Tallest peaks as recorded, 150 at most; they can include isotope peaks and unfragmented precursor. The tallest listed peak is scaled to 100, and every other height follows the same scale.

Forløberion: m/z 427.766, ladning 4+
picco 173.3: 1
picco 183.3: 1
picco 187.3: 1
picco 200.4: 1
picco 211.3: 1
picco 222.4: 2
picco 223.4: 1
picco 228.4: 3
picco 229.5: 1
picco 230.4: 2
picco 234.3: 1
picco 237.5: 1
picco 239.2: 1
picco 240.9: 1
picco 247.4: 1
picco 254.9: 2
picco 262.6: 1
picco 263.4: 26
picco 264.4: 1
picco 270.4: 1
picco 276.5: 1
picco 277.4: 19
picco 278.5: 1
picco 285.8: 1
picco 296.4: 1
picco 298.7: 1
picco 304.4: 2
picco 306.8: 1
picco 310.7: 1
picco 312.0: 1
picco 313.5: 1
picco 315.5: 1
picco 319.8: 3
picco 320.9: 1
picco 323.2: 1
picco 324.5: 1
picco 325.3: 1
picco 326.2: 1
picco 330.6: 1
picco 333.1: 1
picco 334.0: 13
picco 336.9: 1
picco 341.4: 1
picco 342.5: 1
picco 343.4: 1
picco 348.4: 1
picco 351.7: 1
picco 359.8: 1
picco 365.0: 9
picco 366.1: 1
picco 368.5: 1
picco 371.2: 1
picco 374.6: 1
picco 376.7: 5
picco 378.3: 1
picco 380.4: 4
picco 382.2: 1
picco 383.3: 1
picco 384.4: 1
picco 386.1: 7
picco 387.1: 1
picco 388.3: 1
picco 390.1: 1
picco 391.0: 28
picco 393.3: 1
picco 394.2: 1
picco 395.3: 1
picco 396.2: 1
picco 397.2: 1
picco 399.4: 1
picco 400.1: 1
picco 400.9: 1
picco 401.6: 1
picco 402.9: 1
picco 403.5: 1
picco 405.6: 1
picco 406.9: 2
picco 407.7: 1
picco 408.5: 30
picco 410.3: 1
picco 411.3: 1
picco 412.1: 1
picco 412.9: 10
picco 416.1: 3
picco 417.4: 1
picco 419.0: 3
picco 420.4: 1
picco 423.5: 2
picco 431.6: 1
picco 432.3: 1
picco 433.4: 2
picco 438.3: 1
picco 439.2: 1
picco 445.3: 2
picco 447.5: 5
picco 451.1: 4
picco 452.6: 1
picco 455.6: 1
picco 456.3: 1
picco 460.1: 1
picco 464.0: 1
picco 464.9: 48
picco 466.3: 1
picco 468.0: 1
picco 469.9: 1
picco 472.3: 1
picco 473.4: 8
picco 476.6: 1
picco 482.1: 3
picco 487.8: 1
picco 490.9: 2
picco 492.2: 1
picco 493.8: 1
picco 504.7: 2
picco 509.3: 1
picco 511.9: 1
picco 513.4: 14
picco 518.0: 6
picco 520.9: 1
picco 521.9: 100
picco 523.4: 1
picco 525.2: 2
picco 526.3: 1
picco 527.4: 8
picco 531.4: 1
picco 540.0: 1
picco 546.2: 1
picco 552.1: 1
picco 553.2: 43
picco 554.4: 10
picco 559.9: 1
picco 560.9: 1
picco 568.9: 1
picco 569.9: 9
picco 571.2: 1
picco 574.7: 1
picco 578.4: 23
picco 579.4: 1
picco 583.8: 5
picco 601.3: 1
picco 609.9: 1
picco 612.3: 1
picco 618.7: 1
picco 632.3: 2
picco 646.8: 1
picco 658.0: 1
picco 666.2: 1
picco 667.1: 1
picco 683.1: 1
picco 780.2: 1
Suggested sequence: [+229.1629]-WHLNLSVRPK[+229.1629]
P(correct): 0.99
Molecular formula: C74[13C]8H132N20[15N]2O17 | Calculated monoisotopic mass: 1707.0350 Da | Intensity explained: 67% | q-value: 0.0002 | Taxon: Mus musculus | Neutral mass: 1707.035 Da
Labelled peaks: 277.4 b2++, 334.0 b3++, 365.0 y4++, 386.1 y8+++, 391.0 b4++, 408.5 y5++, 412.9 b8+++, 416.1 b1, 447.5 b5++, 464.9 y6++, 473.4 y2, 521.9 y7++, 553.2 b2, 554.4 b2 isotope, 578.4 y8++

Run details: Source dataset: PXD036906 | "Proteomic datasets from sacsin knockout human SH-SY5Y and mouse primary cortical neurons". Sample: Mus musculus. enzyme=trypsin. Fragmentation: CID. Expect fragment mass errors of up to 0.5 m/z.